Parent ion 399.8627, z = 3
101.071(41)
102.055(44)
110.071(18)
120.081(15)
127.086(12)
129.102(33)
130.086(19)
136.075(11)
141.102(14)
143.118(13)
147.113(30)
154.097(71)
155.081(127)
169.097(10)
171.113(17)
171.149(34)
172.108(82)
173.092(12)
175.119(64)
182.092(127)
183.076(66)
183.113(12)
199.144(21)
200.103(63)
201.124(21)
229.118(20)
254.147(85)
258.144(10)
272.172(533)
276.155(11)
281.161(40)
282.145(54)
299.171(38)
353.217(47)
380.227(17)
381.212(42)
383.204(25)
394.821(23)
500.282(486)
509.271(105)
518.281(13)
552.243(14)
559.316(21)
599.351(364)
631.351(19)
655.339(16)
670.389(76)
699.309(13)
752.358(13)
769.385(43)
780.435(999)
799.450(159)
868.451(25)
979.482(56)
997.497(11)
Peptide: EAEVNHIEEK
Confidence: fairly high, 90%
Close rivals: none close
Modifications: none | Calculated monoisotopic mass: 1196.5673 Da | Matched intensity: 10% | Backbone bonds with an ion: 7 of 9 | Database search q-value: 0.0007 | Residues the ladder does not order: E1-A2, I7-E8
Identified fragments:
ion	m/z
y1 +K	147.11
y2 +E	276.16
y4 +IE	518.28
y5 +H	655.34
y6 +N	769.39
y7 +V	868.45
y8 +E	997.50
y1-H2O	129.10
y1-NH3	130.09
y2-H2O	258.14
y6-NH3	752.36
y8-H2O	979.48
b2-H2O	183.08
a1	102.06
a2	173.09
imm(H)	110.07

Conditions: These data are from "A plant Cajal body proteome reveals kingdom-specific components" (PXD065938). Organism of origin: Nicotiana benthamiana. Conditions of this sample: material: leaf nuclear fractions and isolated Cajal bodies; extract: fluorescence-activated sorted nuclei and particles, crosslink reversed; method: label-free, Orbitrap Exploris 480, top20 HCD; pooled peak list. For digestion, trypsin was used. Peaks come from MaxQuant's processed lists, in which most multiply charged fragments are given as 1+.